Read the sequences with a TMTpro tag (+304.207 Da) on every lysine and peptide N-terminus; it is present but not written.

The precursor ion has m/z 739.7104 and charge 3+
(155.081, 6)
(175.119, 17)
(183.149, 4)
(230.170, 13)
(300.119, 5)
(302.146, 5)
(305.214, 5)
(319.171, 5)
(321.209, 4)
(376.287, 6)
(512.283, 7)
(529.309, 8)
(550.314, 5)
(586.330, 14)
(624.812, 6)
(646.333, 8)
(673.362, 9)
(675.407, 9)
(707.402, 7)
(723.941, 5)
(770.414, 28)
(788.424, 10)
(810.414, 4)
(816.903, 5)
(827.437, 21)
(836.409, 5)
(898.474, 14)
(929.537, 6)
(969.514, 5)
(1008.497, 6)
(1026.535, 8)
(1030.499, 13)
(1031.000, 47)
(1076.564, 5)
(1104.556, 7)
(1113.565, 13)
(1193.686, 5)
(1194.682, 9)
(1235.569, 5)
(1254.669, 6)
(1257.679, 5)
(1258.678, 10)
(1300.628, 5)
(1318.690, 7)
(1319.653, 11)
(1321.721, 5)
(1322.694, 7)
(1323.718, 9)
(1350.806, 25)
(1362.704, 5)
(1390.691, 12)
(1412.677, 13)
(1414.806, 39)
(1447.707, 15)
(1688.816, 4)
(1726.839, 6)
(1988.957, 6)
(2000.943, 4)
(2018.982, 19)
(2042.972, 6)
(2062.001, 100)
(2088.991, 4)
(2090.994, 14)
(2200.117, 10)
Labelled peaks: 175.119 y1; 300.119 int P(ox)GE; 302.146 y3-NH3; 305.214 tag ion; 319.171 y3; 512.283 y5-NH3; 529.309 y5; 586.330 y6; 624.812 b10^2; 673.362 y7; 770.414 y8; 788.424 b5-NH3; 810.414 y9-NH3; 827.437 y9; 898.474 y10; 969.514 y11; 1026.535 y12; 1076.564 a8; 1104.556 b8; 1113.565 y13; 1319.653 b11; 1390.691 b12; 1412.677 y16; 1447.707 b13; 1688.816 b16; 1726.839 y19
Rank 1: GERGTP(ox)GESGAAGPSGPIGSR (favoured, 70%); or none of these (outside chance, 30%)
Observed mass: 2216.109 Da

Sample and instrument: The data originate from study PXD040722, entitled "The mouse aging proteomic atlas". The sample comes from Mus musculus. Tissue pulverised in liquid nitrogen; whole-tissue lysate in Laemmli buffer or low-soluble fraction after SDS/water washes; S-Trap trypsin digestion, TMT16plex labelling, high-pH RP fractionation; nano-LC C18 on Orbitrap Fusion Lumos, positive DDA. Recorded for this sample: strain: C57BL/6J; genotype: wild type; mixed in run: ages 6, 15, 24 and 30 months. For digestion, trypsin was used. Tandem mass spectra were obtained on Orbitrap Fusion Lumos.